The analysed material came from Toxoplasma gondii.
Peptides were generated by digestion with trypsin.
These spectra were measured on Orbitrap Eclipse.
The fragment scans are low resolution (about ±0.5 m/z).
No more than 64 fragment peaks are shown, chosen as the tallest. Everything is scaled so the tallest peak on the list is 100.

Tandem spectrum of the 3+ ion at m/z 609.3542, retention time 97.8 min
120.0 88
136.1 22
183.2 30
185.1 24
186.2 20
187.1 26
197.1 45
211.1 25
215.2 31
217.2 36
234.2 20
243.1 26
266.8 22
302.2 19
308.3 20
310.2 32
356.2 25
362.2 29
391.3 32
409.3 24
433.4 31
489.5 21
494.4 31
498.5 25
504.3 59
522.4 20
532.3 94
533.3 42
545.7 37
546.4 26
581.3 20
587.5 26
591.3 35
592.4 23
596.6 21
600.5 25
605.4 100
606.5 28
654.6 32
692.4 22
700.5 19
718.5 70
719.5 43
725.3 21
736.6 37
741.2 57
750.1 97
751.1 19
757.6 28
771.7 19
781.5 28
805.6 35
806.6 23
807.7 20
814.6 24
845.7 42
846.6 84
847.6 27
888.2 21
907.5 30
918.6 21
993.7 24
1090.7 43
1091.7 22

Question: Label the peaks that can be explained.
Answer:
- 605.4: y7+
- 750.1: y16++
- 120.0: imm(F)
- 846.6: y10+
- 718.5: y8+
- 504.3: y6+
- 1090.7: y12+
- 736.6: b7+
- 217.2: y2-NH3+ or y5++
- 433.4: y5+
- 215.2: b2+
- 362.2: y4+
- 606.5: y7+ iso1
- 847.6: y10+ iso1
- 587.5: y13-H2O++ or y7-H2O+
- 187.1: a2+
- 993.7: y11+
- 692.4: y15-H2O++
- 1091.7: y12+ iso1
- 596.6: y13++
- 522.4: b5+
- 234.2: y2+
- 700.5: y8-H2O+

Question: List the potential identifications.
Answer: ITLPPLTPFGALTAAGASK, secure